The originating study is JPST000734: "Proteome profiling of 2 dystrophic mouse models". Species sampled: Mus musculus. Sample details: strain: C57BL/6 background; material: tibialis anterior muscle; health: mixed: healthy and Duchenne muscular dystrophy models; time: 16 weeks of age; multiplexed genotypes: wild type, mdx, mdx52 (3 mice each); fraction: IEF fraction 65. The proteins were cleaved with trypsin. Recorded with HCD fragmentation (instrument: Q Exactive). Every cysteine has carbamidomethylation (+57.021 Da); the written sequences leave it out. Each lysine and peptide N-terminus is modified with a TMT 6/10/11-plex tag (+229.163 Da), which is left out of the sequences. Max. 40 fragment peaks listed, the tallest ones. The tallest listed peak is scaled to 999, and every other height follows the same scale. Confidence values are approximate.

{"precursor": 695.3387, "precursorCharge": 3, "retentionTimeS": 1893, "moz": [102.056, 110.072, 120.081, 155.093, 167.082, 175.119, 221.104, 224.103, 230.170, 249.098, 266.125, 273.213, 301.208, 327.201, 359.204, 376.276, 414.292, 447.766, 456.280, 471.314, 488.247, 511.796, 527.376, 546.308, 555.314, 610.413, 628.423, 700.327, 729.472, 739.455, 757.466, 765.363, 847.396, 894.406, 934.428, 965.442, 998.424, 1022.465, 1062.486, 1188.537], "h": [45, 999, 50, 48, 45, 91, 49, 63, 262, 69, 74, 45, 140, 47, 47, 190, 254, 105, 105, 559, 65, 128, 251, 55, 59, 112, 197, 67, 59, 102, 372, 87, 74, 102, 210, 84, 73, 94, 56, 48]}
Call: ALITEHQSFM[Oxidation]EEM[Oxidation]TR
Posterior probability: 99%
Close rivals: none
Mods: oxidation on M10 and oxidation on M13
Mass error: +1.2 ppm
Intensity explained: 64%
Bonds covered: 9 of 14
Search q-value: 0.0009
Protein: Microtubule-actin cross-linking factor 1, isoforms 6/7 (Macf1, Q69ZZ9)
Species: Mus musculus
Measured neutral mass: 2082.994 Da
Order taken from the database: F9-T14
Annotation: 175.119 -> y1 +R; 301.208 -> b1 +A; 414.292 -> b2 +L; 527.376 -> b3 +I; 628.423 -> b4 +T; 757.466 -> b5 +E; 447.766 -> b6++ +H; 511.796 -> b7++ +Q; 555.314 -> b8++ +S; 359.204 -> y3-CH4SO; 488.247 -> y4-CH4SO; 998.424 -> y8-CH4SO; 610.413 -> b4-H2O; 739.455 -> b5-H2O; 546.308 -> b8-H2O++; 273.213 -> a1; 729.472 -> a5; 266.125 -> int. HQ; 102.056 -> E immonium; 110.072 -> H immonium; 120.081 -> F immonium; 230.170 -> intact tag